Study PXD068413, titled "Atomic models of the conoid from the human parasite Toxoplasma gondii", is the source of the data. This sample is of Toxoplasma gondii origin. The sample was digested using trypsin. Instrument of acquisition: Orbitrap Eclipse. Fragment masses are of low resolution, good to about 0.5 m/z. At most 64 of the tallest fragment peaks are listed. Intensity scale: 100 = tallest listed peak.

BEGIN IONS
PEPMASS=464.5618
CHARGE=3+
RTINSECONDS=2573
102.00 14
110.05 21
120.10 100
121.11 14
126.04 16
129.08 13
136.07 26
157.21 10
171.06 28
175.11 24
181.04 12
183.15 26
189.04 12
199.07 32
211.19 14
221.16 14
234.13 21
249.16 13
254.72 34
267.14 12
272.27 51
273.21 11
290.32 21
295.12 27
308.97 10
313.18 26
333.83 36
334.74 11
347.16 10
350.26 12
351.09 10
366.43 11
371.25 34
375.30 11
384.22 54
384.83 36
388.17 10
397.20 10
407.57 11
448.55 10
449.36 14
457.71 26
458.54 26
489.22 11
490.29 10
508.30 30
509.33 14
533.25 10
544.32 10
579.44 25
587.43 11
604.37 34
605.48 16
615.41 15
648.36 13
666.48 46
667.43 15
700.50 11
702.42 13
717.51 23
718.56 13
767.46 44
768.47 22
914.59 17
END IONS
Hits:
- ESNFFTSAHVPR: 0.99
Modifications: none; Molecular formula: C62H90N18O19; Mass error: +0.4 ppm; Backbone bonds with an ion: 8 of 11; Protein: Oxidoreductase, 2OG-Fe(II) oxygenase family protein (TGME49_290920, S8G8I7)
Assignments: 175.11 -> y1 | 272.27 -> y2 | 371.25 -> y3 | 508.30 -> y4 | 254.72 -> y4^2+ | 579.44 -> y5 | 290.32 -> y5^2+ | 666.48 -> y6 | 333.83 -> y6^2+ | 767.46 -> y7 | 384.22 -> y7^2+ | 914.59 -> y8 | 457.71 -> y8^2+ | 199.07 -> b2-H2O | 102.00 -> a1 | 189.04 -> a2 | 313.18 -> b3-H2O or b5^2+ | 110.05 -> imm. H | 120.10 -> imm. F | 667.43 -> y6 13C | 768.47 -> y7 13C